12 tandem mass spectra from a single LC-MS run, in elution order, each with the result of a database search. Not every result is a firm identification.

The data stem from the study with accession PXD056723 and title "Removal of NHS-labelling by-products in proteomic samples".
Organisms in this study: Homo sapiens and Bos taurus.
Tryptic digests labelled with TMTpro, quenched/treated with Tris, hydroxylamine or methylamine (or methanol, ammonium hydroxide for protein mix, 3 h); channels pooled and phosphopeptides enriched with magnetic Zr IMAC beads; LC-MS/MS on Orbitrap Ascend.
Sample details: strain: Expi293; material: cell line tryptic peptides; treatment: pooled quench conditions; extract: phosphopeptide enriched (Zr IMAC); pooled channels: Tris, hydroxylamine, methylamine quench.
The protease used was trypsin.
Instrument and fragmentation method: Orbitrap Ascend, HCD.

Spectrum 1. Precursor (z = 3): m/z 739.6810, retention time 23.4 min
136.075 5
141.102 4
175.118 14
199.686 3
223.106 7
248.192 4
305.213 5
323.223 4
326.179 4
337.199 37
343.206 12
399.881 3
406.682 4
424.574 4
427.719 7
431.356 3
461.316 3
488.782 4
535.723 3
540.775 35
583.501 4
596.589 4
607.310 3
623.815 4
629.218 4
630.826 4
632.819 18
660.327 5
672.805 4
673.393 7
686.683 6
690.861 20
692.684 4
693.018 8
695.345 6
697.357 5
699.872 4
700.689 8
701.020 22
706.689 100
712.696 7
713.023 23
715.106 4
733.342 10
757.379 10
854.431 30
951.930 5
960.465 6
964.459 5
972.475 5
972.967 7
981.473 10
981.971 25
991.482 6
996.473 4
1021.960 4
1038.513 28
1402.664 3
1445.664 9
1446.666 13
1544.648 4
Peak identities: 175.118 y_1 +R, 343.206 y_3 +PA, 660.327 y_6 +TSE, 757.379 y_7 +P, 854.431 y_8 +P, 427.719 y_8²⁺, 1038.513 y_10 +PS, 461.316 b_1 +(tmtpro)-R, 673.393 b_3 +PD, 337.199 b_3²⁺, 326.179 y_3-NH3, 1445.664 y_15-H3PO4, 540.775 b_8-H3PO4²⁺, 632.819 b_10-H3PO4²⁺, 672.805 b_10-H2O²⁺, 972.475 b_17-H3PO4²⁺, 706.689 p-H3PO4³⁺, 733.342 p-H2O³⁺, 305.213 whole tag, 1446.666 y_15-H3PO4+i
Best candidate: (tmtpro)-RPDHSGGS(ph)PSPPTSEPAR at M+1 85%; else (tmtpro)-RPDHS(ph)GGSPSPPTSEPAR at M+1 5%
Same sequence; the site is what is uncertain.
Calculated monoisotopic mass: 2215.0344 Da | Matched intensity: 57% | Protein match: Smad nuclear-interacting protein 1 (SNIP1, Q8TAD8) | Residues whose order the peaks leave open: P2-D3, H4-S8, P9-S10, T13-E15, P16-A17

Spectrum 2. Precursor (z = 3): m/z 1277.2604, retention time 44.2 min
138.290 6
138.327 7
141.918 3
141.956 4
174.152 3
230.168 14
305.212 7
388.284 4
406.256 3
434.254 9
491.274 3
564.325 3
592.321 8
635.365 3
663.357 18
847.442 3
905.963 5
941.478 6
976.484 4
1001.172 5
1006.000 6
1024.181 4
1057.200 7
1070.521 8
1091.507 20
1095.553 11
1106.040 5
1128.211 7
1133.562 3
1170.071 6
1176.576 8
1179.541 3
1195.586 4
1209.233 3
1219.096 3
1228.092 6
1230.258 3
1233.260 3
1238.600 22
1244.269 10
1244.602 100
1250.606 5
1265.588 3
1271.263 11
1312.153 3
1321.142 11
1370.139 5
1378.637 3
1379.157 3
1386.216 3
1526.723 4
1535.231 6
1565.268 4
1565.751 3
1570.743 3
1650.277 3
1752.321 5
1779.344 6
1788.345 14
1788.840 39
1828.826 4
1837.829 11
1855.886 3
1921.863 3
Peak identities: 1370.139 y_19²⁺, 434.254 b_1 +(tmtpro)-E, 491.274 b_2 +G, 592.321 b_3 +T, 663.357 b_4 +A, 847.442 b_6 +PS, 976.484 b_7 +E, 1091.507 b_8 +N(deam), 905.963 b_12²⁺, 941.478 b_13²⁺ +A, 1006.000 b_14²⁺ +E, 1070.521 b_15²⁺ +E, 1106.040 b_16²⁺ +A, 1170.071 b_17²⁺ +Q, 1386.216 b_18²⁺ +K(tmtpro), 1921.863 y_15-H3PO4, 1321.142 y_19-H3PO4²⁺, 1535.231 y_23-H3PO4²⁺, 1570.743 y_24-H3PO4²⁺, 406.256 a_1, 564.325 a_3, 635.365 a_4, 1244.602 p-H3PO4³⁺, 1271.263 p-H2O³⁺, 305.212 whole tag
Best candidate: (tmtpro)-EGTAPSEN(deam)GETK(tmtpro)AEEAQK(tmtpro)T(ph)ESVDNEGE 90%
Calculated monoisotopic mass: 3828.7884 Da | Mass error: -7.6 ppm | Matched intensity: 50% | Protein match: High mobility group nucleosome-binding domain-containing protein 3 (HMGN3, Q15651) | Residues whose order the peaks leave open: P5-S6, G9-K12, T19-E27

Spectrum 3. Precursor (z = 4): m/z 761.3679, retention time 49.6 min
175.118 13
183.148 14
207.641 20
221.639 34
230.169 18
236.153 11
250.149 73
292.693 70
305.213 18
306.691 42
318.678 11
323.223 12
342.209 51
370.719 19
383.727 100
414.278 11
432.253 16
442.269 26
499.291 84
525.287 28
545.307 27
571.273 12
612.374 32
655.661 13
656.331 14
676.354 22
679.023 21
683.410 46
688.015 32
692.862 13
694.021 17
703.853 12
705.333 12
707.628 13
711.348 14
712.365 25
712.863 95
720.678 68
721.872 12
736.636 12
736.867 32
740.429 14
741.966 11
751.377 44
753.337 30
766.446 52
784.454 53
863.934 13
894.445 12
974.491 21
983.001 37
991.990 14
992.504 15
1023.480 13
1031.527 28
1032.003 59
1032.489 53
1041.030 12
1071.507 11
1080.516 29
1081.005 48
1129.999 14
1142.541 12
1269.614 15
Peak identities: 525.287 y_4, 751.377 y_6 +PE, 753.337 y_19³⁺, 442.269 b_1 +(tmtpro)-H, 221.639 b_1²⁺, 499.291 b_2 +G, 250.149 b_2²⁺, 612.374 b_3 +L, 306.691 b_3²⁺, 683.410 b_4 +A, 342.209 b_4²⁺, 784.454 b_5 +T, 740.429 b_12²⁺, 571.273 y_10-H3PO4²⁺, 1080.516 y_19-H3PO4²⁺, 766.446 b_5-H2O, 383.727 b_5-H2O²⁺, 432.253 b_6-H2O²⁺, 414.278 a_1, 305.213 whole tag
Best candidate: (tmtpro)-HGLATPPLSSTLRS(ph)PSHS(ph)PEHRNV at M+1 45%; else (tmtpro)-HGLATPPLS(ph)STLRSPSHS(ph)PEHRNV at M+1 10%; else (tmtpro)-HGLATPPLSS(ph)TLRSPSHS(ph)PEHRNV at M+1 10%; else (tmtpro)-HGLATPPLSSTLRS(ph)PS(ph)HSPEHRNV at M+1 5%
Same sequence; the site is what is uncertain.

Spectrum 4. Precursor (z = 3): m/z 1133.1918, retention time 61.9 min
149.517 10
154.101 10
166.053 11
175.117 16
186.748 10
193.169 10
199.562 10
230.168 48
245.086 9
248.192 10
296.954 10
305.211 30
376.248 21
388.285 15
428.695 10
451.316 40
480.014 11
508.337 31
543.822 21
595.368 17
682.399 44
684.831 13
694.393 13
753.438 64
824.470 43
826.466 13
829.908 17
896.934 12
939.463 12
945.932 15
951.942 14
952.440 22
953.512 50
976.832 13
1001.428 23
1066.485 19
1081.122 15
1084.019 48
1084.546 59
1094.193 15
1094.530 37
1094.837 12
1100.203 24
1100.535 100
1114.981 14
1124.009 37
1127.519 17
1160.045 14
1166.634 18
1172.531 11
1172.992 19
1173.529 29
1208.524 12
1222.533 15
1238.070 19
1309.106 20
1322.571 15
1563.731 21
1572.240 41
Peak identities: 451.316 y_1 +K(tmtpro), 508.337 y_2 +G, 595.368 y_3 +S, 682.399 y_4 +S, 753.438 y_5 +A, 824.470 y_6 +A, 953.512 y_7 +E, 1166.634 y_9 +NV, 543.822 b_4²⁺, 684.831 b_6²⁺ +S(ph)D, 1066.485 b_13-H3PO4²⁺, 305.211 whole tag
Best candidate: (tmtpro)-SK(tmtpro)FDS(ph)DEEEEDTENVEAASSGK(tmtpro) at M+2 80%

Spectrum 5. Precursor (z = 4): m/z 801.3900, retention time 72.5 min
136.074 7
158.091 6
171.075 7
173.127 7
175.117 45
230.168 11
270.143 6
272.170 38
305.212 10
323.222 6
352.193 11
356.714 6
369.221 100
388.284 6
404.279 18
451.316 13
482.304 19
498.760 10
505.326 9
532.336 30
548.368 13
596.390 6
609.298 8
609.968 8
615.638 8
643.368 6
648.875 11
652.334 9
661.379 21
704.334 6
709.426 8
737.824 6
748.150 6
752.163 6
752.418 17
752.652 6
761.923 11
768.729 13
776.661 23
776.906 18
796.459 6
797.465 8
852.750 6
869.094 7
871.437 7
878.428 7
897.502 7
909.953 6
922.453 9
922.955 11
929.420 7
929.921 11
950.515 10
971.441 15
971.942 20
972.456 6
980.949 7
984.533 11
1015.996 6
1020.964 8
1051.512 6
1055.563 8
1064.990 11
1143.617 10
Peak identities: 175.117 y_1 +R, 272.170 y_2 +P, 369.221 y_3 +P, 482.304 y_4 +I, 709.426 y_6 +NI, 796.459 y_7 +S, 897.502 y_8 +T, 984.533 y_9 +S, 505.326 b_2 +(tmtpro)-TV, 737.824 b_10²⁺, 929.420 b_15²⁺, 158.091 y_1-NH3, 352.193 y_3-NH3, 661.379 b_4-H3PO4, 971.441 b_16-NH3²⁺, 305.212 whole tag, 797.465 y_7+i, 929.921 b_15²⁺+i, 971.942 b_16-NH3²⁺+i
Best candidate: (tmtpro)-TVSS(ph)PPTS(ph)PRPGSAATASTSTSNIIPPR at M+1 50%; else (tmtpro)-TVS(ph)SPPTS(ph)PRPGSAATASTSTSNIIPPR at M+1 10%; else (tmtpro)-TVSS(ph)PPTSPRPGS(ph)AATASTSTSNIIPPR at M+1 10%; else (tmtpro)-TVSS(ph)PPT(ph)SPRPGSAATASTSTSNIIPPR at M+1 5%
Same sequence; the site is what is uncertain.

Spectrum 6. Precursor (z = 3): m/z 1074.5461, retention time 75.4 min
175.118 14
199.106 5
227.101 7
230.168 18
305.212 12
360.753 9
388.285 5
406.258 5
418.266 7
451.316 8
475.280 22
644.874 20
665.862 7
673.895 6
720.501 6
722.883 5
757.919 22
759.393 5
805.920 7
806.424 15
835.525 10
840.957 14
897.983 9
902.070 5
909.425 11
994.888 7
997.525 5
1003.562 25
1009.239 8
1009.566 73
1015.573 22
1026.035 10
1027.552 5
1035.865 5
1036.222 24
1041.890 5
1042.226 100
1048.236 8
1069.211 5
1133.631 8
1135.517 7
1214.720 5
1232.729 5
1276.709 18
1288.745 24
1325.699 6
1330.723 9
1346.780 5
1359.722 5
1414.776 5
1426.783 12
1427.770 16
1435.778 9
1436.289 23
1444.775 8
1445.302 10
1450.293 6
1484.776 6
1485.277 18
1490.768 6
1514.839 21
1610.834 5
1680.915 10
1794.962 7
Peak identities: 175.118 y_1 +R, 720.501 y_3 +LK(tmtpro), 360.753 y_3²⁺, 835.525 y_4 +D, 418.266 y_4²⁺, 406.258 b_1 +(tmtpro)-T, 305.212 whole tag
Best candidate: (tmtpro)-THQC(cam)PHC(cam)DHK(tmtpro)STNSSDLK(tmtpro)R at M+1 55%

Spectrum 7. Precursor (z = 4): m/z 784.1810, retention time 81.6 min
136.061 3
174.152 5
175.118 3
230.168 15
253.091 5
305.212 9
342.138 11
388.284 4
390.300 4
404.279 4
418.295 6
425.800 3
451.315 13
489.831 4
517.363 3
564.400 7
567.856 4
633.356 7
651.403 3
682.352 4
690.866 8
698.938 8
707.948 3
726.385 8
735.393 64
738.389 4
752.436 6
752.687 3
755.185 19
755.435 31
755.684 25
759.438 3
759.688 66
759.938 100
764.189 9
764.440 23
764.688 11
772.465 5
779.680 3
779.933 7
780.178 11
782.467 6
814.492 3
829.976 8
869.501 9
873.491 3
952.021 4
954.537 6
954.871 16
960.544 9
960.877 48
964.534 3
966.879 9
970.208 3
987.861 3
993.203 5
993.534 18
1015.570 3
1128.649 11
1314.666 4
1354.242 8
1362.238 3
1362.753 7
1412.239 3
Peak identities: 451.315 y_1 +K(tmtpro), 564.400 y_2 +L, 782.467 y_4 +SM, 869.501 y_5 +S, 651.403 y_6²⁺ +K(tmtpro), 707.948 y_7²⁺ +L, 772.465 y_8²⁺ +E, 829.976 y_9²⁺ +N(deam), 418.295 b_1 +(tmtpro)-I, 425.800 b_2²⁺ +K(tmtpro), 489.831 b_3²⁺ +Q, 738.389 b_7²⁺, 698.938 y_7-H2O²⁺, 567.856 b_5-H3PO4²⁺, 390.300 a_1, 759.688 p-H3PO4⁴⁺, 779.680 p-H2O⁴⁺, 305.212 whole tag, 759.938 p-H3PO4⁴⁺+i, 779.933 p-H2O⁴⁺+i, 780.178 p-H2O⁴⁺+2i
Best candidate: (tmtpro)-IK(tmtpro)QSS(ph)QDN(deam)ELK(tmtpro)SSMLK(tmtpro) 80%; else (tmtpro)-IK(tmtpro)QSS(ph)QDNELK(tmtpro)SSMLK(tmtpro) at M+1 5%
The 1 Da shift has two readings: isotope or deamidation.
Protein match: Peptidyl-prolyl cis-trans isomerase G (PPIG, Q13427)

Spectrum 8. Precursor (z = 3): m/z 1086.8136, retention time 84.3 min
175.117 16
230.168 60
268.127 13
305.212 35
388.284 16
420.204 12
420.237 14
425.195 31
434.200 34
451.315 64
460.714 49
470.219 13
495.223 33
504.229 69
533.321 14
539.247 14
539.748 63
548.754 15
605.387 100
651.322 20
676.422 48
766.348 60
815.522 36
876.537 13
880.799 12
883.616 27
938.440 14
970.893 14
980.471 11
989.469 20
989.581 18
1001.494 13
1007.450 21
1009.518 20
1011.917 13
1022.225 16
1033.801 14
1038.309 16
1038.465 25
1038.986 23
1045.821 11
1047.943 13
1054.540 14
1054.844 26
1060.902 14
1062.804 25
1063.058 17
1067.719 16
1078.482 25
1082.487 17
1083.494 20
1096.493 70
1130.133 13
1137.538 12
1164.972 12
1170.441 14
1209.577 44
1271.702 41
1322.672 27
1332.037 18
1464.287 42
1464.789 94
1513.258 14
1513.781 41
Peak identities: 451.315 y_1 +K(tmtpro), 605.387 y_3 +PG, 815.522 y_5 +PL, 989.581 y_7 +SS, 533.321 b_2 +(tmtpro)-LD, 1082.487 b_7, 305.212 whole tag, 1083.494 b_7+i
Best candidate: (tmtpro)-LDSSEMDHSENEDY(ph)TMSSPLPGK(tmtpro) at M+1 45%; else (tmtpro)-LDSSEMDHS(ph)ENEDYTMSSPLPGK(tmtpro) at M+1 15%
Same sequence; the site is what is uncertain.

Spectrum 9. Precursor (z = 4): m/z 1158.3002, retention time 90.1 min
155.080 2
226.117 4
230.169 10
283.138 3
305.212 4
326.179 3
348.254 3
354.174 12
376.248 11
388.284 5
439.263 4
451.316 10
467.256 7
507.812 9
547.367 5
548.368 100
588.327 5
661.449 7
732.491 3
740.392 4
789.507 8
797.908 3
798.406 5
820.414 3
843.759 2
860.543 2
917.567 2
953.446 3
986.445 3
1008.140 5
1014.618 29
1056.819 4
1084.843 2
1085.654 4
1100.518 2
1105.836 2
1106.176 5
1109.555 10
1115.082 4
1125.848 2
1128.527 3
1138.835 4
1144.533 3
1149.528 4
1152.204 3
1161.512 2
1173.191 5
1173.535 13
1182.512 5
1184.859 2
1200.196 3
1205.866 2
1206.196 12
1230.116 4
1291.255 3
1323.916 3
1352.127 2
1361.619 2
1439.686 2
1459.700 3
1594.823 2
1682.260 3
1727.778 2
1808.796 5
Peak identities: 451.316 y_1 +K(tmtpro), 548.368 y_2 +P, 661.449 y_3 +I, 732.491 y_4 +A, 789.507 y_5 +G, 860.543 y_6 +A, 917.567 y_7 +G, 1014.618 y_8 +P, 507.812 y_8²⁺, 1085.654 y_9 +A, 376.248 b_1 +(tmtpro)-A, 588.327 b_3 +PD, 740.392 b_8²⁺, 797.908 b_9²⁺ +D, 1115.082 b_12²⁺ +SK(tmtpro)D, 1205.866 b_23³⁺, 348.254 a_1, 155.080 int PG, 226.117 int APG, 283.138 int PGAG, 354.174 int PGAGA, 467.256 int PGAGAI, 305.212 whole tag, 798.406 b_9²⁺+i, 1206.196 b_23³⁺+i
Best candidate: (tmtpro)-APDTNK(tmtpro)EDDSK(tmtpro)DNDSES(ph)DYM(ox)FMAPGAGAIPK(tmtpro) at M+1 25%; else (tmtpro)-APDTNK(tmtpro)EDDSK(tmtpro)DNDS(ph)ESDYM(ox)FMAPGAGAIPK(tmtpro) at M+1 20%; else (tmtpro)-APDTNK(tmtpro)EDDSK(tmtpro)DNDS(ph)ESDYMFM(ox)APGAGAIPK(tmtpro) at M+1 15%; else (tmtpro)-APDTNK(tmtpro)EDDSK(tmtpro)DNDSESDY(ph)M(ox)FMAPGAGAIPK(tmtpro) at M+1 10%
Same sequence; the site is what is uncertain.

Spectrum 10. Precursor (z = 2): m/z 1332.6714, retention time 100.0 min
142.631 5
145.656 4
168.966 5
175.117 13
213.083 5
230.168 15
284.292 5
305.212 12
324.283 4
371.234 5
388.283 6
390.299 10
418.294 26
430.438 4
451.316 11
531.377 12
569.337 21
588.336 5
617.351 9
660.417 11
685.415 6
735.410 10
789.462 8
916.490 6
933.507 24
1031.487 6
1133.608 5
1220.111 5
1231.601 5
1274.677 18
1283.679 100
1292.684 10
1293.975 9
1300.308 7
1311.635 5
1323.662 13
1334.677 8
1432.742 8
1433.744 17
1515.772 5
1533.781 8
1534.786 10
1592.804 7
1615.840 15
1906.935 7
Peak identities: 175.117 y_1 +R, 371.234 y_3 +PV, 569.337 y_5 +PT, 1031.487 y_9, 1231.601 y_11 +TV, 418.294 b_1 +(tmtpro)-L, 531.377 b_2 +L, 660.417 b_3 +E, 789.462 b_4 +E, 1133.608 b_7 +NET, 1432.742 b_10 +EAV, 1533.781 b_11 +T, 735.410 y_7-H3PO4, 933.507 y_9-H3PO4, 1515.772 b_11-H2O, 1615.840 b_12-NH3, 390.299 a_1, 1323.662 p-NH3²⁺, 305.212 whole tag, 1433.744 b_10+i, 1534.786 b_11+i
Best candidate: (tmtpro)-LLEENETEAVTVPTPS(ph)PTPVR at M+1 95%
Calculated monoisotopic mass: 2662.3427 Da | Matched intensity: 48% | Protein match: BAR/IMD domain-containing adapter protein 2-like 1 (BAIAP2L1, Q9UHR4) | Residues whose order the peaks leave open: N5-T7, E8-V10, P13-S16, P17-T18, P19-V20

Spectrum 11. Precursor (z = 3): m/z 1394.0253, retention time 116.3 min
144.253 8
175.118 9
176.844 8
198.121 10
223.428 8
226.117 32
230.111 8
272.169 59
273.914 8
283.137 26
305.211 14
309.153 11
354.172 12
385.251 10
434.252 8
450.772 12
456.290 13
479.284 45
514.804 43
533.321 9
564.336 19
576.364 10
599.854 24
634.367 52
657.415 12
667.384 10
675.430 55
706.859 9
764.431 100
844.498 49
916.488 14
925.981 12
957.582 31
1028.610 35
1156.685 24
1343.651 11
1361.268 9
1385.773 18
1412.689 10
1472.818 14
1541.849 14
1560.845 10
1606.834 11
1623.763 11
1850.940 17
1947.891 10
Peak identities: 175.118 y_1 +R, 272.169 y_2 +P, 385.251 y_3 +L, 456.290 y_4 +A, 667.384 y_6 +PN, 764.431 y_7 +P, 1343.651 y_12, 1623.763 y_14 +LS(ph), 1947.891 y_17 +PQV, 434.252 b_1 +(tmtpro)-E, 533.321 b_2 +V, 634.367 b_3 +T, 844.498 b_5 +PI, 957.582 b_6 +L, 1028.610 b_7 +A, 1156.685 b_8 +Q, 1385.773 b_10 +TQ, 1472.818 b_11 +S, 1412.689 y_13-H3PO4, 1541.849 b_12-H2O, 198.121 int PQ-CO, 226.117 int PQ, 230.111 int QT, 283.137 int GPQ, 309.153 int PPN, 305.211 whole tag
Best candidate: (tmtpro)-EVTPILAQTQSSGPQTSTTPQVLS(ph)PTITS(ph)PPNALPR at M+1 60%; else (tmtpro)-EVTPILAQTQSSGPQTSTTPQVLS(ph)PTIT(ph)SPPNALPR at M+1 5%
Same sequence; the site is what is uncertain.

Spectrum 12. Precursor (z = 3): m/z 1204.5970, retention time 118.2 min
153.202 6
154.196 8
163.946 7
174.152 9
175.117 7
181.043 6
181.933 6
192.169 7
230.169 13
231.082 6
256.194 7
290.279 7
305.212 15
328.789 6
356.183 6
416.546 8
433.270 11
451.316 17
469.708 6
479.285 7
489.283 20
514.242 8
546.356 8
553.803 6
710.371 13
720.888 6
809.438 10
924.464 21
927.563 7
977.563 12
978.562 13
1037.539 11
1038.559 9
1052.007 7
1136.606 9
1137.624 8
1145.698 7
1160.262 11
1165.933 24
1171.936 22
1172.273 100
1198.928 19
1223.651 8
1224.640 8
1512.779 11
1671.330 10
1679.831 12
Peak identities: 451.316 y_1 +K(tmtpro), 977.563 y_6, 489.283 y_6²⁺, 553.803 y_7²⁺ +E, 433.270 b_1 +(tmtpro)-Q, 710.371 b_3 +NY, 809.438 b_4 +V, 924.464 b_5 +D, 1037.539 b_6 +L, 1136.606 b_7 +V, 1223.651 b_8 +S, 514.242 int PSLES, 305.212 whole tag, 978.562 y_6+i
Best candidate: (tmtpro)-QNYVDLVSSLS(ph)PSLESSSQVEPGTDRK(tmtpro) at M+1 30%; else (tmtpro)-QNYVDLVSS(ph)LSPSLESSSQVEPGTDRK(tmtpro) at M+1 15%; else (tmtpro)-QNYVDLVSSLSPSLES(ph)SSQVEPGTDRK(tmtpro) at M+1 10%; else (tmtpro)-QNYVDLVSSLSPS(ph)LESSSQVEPGTDRK(tmtpro) at M+1 10%
Same sequence; the site is what is uncertain.